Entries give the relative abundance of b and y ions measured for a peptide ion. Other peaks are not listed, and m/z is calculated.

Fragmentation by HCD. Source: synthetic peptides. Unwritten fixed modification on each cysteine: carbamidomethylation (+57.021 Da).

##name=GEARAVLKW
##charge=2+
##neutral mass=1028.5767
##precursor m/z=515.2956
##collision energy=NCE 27
pk 187.071 3 [b2]
pk 205.097 31 [y1]
pk 292.661 1 [b6^2]
pk 333.192 17 [y2]
pk 413.251 8 [b8^2]
pk 414.210 2 [b4]
pk 422.264 32 [y7^2]
pk 446.276 4 [y3]
pk 485.247 2 [b5]
pk 584.315 24 [b6]
pk 697.399 100 [b7]
pk 825.494 54 [b8]
pk 843.520 8 [y7]
$$$$

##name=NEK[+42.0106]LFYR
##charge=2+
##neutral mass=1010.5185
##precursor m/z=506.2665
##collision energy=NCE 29
pk 175.119 15 [y1]
pk 244.093 15 [b2]
pk 338.182 33 [y2]
pk 384.724 11 [y5^2]
pk 414.198 39 [b3]
pk 449.245 3 [y6^2]
pk 485.251 73 [y3]
pk 527.282 3 [b4]
pk 598.335 100 [y4]
pk 768.440 80 [y5]
pk 897.483 7 [y6]
$$$$

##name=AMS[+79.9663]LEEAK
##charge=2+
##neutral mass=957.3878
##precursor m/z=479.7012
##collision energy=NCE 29
pk 147.113 83 [y1]
pk 203.085 40 [b2]
pk 218.150 63 [y2]
pk 347.193 35 [y3]
pk 370.083 14 [b3]
pk 444.183 26 [y7^2]
pk 476.235 62 [y4]
pk 589.319 51 [y5]
pk 756.318 100 [y6]
$$$$